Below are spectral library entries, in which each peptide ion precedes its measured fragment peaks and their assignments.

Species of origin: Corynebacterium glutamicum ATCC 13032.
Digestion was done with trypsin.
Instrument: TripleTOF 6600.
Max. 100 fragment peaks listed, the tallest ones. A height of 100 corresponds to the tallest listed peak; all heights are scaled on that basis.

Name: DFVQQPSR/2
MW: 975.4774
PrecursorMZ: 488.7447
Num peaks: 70
110.077 4
113.073 5
117.103 4
120.082 17 imm(F)
128.082 4
129.085 9
130.080 14
136.077 10
157.101 5
158.092 8 y1-NH3+
172.078 5
175.104 31
195.080 4
208.110 5
210.076 4
228.132 7
235.109 88 a2+
240.101 5
245.120 9 y2-NH3+
257.125 4 QQ internal
262.155 4 y2+
263.107 15 b2+
270.136 4
294.133 4
299.173 4
304.112 3
316.853 4
324.165 5
336.874 7
338.867 13
342.180 14 y3-NH3+
342.844 3
343.151 3
356.862 3
359.206 30 y3+
360.857 4
379.172 3
379.176 5
393.827 4
396.842 10
398.835 6
414.842 3
416.804 100
417.192 5
433.183 7
434.804 6
444.813 7
452.799 7
469.251 5 y4-H2O+
556.264 2
563.242 2
570.301 3
581.260 3
597.306 7 y5-H2O+
598.295 16 y5-NH3+
615.321 27 y5+
655.374 2
679.359 5
696.373 2 y6-H2O+
697.357 3 y6-NH3+
699.357 2
714.393 29 y6+
726.247 2
742.362 1
759.383 1
800.425 1
809.386 1
813.560 4
871.426 4
939.483 7
Posterior probability: 0.98